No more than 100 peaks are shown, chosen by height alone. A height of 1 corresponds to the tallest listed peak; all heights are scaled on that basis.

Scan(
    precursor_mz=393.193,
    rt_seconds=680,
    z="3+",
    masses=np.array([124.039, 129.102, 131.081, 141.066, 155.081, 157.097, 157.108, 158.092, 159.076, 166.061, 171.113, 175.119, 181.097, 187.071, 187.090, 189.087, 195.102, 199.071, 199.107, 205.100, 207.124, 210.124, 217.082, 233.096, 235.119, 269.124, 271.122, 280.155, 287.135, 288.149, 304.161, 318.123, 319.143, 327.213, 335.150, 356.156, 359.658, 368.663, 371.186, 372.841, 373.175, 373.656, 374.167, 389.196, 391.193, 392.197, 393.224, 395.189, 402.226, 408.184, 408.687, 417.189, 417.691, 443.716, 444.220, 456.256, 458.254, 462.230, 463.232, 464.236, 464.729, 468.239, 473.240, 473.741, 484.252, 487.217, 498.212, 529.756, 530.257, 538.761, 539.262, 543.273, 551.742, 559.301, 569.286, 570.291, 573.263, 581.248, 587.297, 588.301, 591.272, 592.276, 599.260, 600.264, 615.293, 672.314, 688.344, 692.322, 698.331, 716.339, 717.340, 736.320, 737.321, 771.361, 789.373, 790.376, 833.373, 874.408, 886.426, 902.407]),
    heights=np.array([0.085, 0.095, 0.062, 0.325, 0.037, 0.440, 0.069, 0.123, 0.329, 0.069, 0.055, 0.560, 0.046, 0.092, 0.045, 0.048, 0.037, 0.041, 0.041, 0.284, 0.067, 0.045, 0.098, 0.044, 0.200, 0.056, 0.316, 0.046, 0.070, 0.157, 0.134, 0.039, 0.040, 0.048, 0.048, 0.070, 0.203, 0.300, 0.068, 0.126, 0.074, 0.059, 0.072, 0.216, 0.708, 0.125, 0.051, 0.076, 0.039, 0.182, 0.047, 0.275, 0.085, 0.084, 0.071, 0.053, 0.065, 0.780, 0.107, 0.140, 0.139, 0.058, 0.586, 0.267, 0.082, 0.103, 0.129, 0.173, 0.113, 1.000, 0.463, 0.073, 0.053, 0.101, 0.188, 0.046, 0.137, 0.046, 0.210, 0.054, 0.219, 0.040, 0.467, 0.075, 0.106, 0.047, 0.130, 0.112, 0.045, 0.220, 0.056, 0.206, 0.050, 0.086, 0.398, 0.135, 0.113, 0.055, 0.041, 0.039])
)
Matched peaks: y1+ +R at 175.119, y2+ +E at 304.161, y3+ +S at 391.193, y4+ +A at 462.230, y5+ +E at 591.272, y6+ +T at 692.322, y7+ +P at 789.373, y7++ at 395.189, y8++ +R at 473.240, y9++ +M at 538.761, b2+ +TM at 233.096, b3+ +R at 389.196, b3++ at 195.102, b5+ +PT at 587.297, b6+ +E at 716.339, b8+ +AS at 874.408, y1-H2O+ at 157.108, y1-NH3+ at 158.092, y2-NH3+ at 287.135, y3-NH3+ at 374.167, y4-H2O+ at 444.220, y5-H2O+ at 573.263, y7-H2O+ at 771.361, y8-H2O++ at 464.236, y8-NH3++ at 464.729, y9-H2O++ at 529.756, b3-H2O+ at 371.186, b4-H2O+ at 468.239, b5-H2O+ at 569.286, b6-H2O+ at 698.331, a2+ at 205.100, a5+ at 559.301, a6+ at 688.344, int AS-CO at 131.081, int AS-H2O at 141.066, int AS at 159.076, int PT-CO at 171.113, int PT-H2O at 181.097, int SE-CO at 189.087, int SE-H2O at 199.071, int PT at 199.107, int SE at 217.082, int MR at 288.149, int RPTE at 484.252, y3+ iso1 at 392.197, y4+ iso1 at 463.232, y8++ iso1 at 473.741, y9-H2O++ iso1 at 530.257, y9++ iso1 at 539.262, b5-H2O+ iso1 at 570.291, b5+ iso1 at 588.301, y5+ iso1 at 592.276, b6+ iso1 at 717.340, y7+ iso1 at 790.376
Candidate sequences:
1) TMRPTEASER (prob. 0.99)
Calculated mass: 1176.5557 Da | Source protein: Docking protein 2 (DOK2, O60496) | Residues: 154-163 | Organism: Homo sapiens | Measured neutral mass: 1176.557 Da | Residues whose order the peaks leave open: none

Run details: Sampled organism(s): Homo sapiens. Sample conditions: clinical group: histologically normal; time: adult; material: CD4+ T cells; extract: basic reversed-phase peptide fractionation; method: basic reversed-phase fractionation, LTQ Orbitrap Elite; fraction: 04. Fragmentation technique: HCD.